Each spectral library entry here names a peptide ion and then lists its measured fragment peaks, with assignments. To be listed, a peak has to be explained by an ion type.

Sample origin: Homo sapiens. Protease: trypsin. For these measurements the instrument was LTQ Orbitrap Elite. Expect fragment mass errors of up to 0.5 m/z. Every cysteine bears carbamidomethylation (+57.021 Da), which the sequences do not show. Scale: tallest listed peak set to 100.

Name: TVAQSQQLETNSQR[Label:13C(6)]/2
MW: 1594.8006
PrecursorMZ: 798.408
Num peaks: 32
308.98 7 y2
396.05 23 y3
493.10 8 y4-NH3
510.19 25 y4
593.22 8 y5-H2O
597.22 10 b6-H2O
611.18 78 y5
612.21 14 y5 isotope
653.76 27 y11-H2O++
662.76 26 y11++
698.28 100 y12++
726.23 15 b7-NH3
740.32 61 y6
743.31 19 b7
789.25 33 p-H2O++
838.29 20 b8-H2O
853.35 48 y7
856.32 21 b8
857.28 6 b8 isotope
964.43 8 y8-NH3
967.40 20 b9-H2O
981.41 35 y8
982.53 14 y8 isotope
985.48 36 b9
1068.52 7 b10-H2O
1109.53 25 y9
1196.53 43 y10
1197.71 10 y10 isotope
1200.56 11 b11
1201.54 8 b11 isotope
1324.54 6 y11
1415.71 6 b13
Match confidence: 99%

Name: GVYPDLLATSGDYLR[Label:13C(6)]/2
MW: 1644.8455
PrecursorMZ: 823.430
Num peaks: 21
457.29 12 y3
627.28 7 b6-H2O
629.30 18 y5
645.48 12 b6
654.82 16 y12-H2O++
663.90 100 y12++
716.37 24 y6
745.42 79 y13++
758.36 26 b7
814.23 13 p-H2O++
817.42 8 y7
870.46 5 y8-H2O
871.36 6 y8-NH3
912.56 7 b9-H2O
930.45 9 b9
1001.61 26 y9
1002.56 5 y9 isotope
1017.64 6 b10
1114.59 8 y10
1189.71 5 b12
1326.72 28 y12
Match confidence: 99%

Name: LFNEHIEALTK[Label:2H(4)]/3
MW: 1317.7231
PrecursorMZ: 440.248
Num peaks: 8
233.12 17 a2
261.11 7 b2
408.38 5 y7++
472.98 3 y8++
529.98 100 y9++
603.49 77 y10++
678.40 4 y6
679.44 1 y6 isotope
Match confidence: 99%